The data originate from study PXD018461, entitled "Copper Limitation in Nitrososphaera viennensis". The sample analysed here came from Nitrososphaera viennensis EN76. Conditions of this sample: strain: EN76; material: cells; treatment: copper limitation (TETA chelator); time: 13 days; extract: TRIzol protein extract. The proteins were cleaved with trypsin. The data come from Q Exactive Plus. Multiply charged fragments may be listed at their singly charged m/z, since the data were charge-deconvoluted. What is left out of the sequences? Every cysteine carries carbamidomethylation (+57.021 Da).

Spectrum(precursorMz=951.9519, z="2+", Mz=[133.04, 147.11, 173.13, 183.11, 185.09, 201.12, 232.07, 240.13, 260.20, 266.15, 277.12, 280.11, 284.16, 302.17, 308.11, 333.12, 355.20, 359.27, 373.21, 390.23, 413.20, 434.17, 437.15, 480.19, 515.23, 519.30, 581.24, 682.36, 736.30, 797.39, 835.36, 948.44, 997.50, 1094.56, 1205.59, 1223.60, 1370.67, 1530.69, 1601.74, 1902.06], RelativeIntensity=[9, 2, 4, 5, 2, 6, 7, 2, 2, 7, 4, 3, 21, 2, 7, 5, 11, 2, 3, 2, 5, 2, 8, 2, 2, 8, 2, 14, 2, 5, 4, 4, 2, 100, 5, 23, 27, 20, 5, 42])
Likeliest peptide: VTTACFEPSLDYCVLK, very strong, 99%
Formula: C84H131N19O27S2
Calculated mass: 1901.8903 Da
Mass error: -0.6 ppm
Explained intensity: 84%
Bonds covered: 13 of 15
Protein: Carbamoyl phosphate synthase arginine-specific large chain (carB, A0A060HEI9)
Species: Nitrososphaera viennensis
Order taken from the database: V1-T2, S9-L10
Assigned peaks: [(133.04, "immonium C(cam)"), (147.11, "y1"), (173.13, "a2"), (183.11, "b2-18"), (185.09, "int(PS)"), (201.12, "b2"), (232.07, "int(AC)"), (260.20, "y2"), (277.12, "int(FE)"), (280.11, "int(CF-28)"), (284.16, "b3-18"), (302.17, "b3"), (308.11, "int(CF)"), (333.12, "int(TAC)"), (355.20, "b4-18"), (359.27, "y3"), (373.21, "b4"), (413.20, "int(PSLD)"), (434.17, "int(TTAC)"), (437.15, "int(CFE)"), (480.19, "int(TACF)"), (515.23, "b5-18"), (519.30, "y4"), (682.36, "y5"), (736.30, "int(PSLDYC)"), (797.39, "y6"), (997.50, "y8"), (1094.56, "y9"), (1205.59, "y10-18"), (1223.60, "y10"), (1370.67, "y11"), (1530.69, "y12"), (1601.74, "y13")]